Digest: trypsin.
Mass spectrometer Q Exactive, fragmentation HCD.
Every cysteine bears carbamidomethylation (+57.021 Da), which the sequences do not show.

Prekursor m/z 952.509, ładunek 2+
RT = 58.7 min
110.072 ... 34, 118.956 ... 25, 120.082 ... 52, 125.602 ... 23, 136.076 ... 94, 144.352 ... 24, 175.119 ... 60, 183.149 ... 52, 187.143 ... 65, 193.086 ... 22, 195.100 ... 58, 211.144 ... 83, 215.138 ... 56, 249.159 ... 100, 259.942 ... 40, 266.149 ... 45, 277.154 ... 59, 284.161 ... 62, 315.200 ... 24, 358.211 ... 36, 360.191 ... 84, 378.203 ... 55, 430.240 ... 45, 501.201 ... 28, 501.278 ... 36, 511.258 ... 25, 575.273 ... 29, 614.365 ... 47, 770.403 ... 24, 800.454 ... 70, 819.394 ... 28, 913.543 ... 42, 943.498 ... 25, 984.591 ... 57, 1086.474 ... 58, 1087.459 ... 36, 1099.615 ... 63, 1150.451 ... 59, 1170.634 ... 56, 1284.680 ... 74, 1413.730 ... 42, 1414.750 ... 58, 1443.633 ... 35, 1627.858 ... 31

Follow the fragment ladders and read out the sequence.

Precursor m/z 952.509 at 2+ works out to 1903.003 Da neutral mass.

We read the y series from the C-terminus, starting from water plus a proton (19.018):
y1 175.119: +156.101 = R
y? 430.240: +255.121 = residues not identified by this step
y? 501.278: +71.038 = A
y? 614.365: +113.087 = L/I
y? 800.454: +186.089 = a gap, perhaps W, or S + V
y? 913.543: +113.089 = L/I
y? 984.591: +71.048 = A
y? 1099.615: +115.024 = D
y? 1170.634: +71.019 = A
y? 1284.680: +114.046 = N
y? 1413.730: +129.050 = E
y? 1627.858: +214.128 = a gap, perhaps L/I + T
From the final y ion to the full peptide (MH+): 276.15 = a gap, perhaps L/I + Y

Beginning at a proton (1.007), read the b ions from the N-terminus:
b2 277.154: +276.147 = a gap, perhaps L/I + Y
b3 378.203: +101.049 = T

The complement of y 1413.730 lies 113.09 from b 378.203: L/I

These singly charged ions give only part of the sequence: <gap 276.147>TLENADAL<gap 186.089>LA<gap 255.121>R. Mass does not tell L from I, so L stands for either.

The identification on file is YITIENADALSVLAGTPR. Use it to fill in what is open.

276.147 = YI (calculated 276.147)
186.089 = SV (calculated 186.100)
255.121 = GTP (calculated 255.122)
The whole peptide comes to 1903.005 Da, against 1903.003 measured.

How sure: 0.99
Ion assignments:
136.076: imm Y
175.119: y1+
187.143: internal-IT-CO
215.138: internal-IT
249.159: a2+
277.154: b2+
360.191: b3-H2O+
378.203: b3+
430.240: y4+
501.278: y5+
614.365: y6+
800.454: y8+
913.543: y9+
943.498: parent-H2O++
984.591: y10+
1099.615: y11+
1170.634: y12+
1284.680: y13+
1413.730: y14+
1627.858: y16+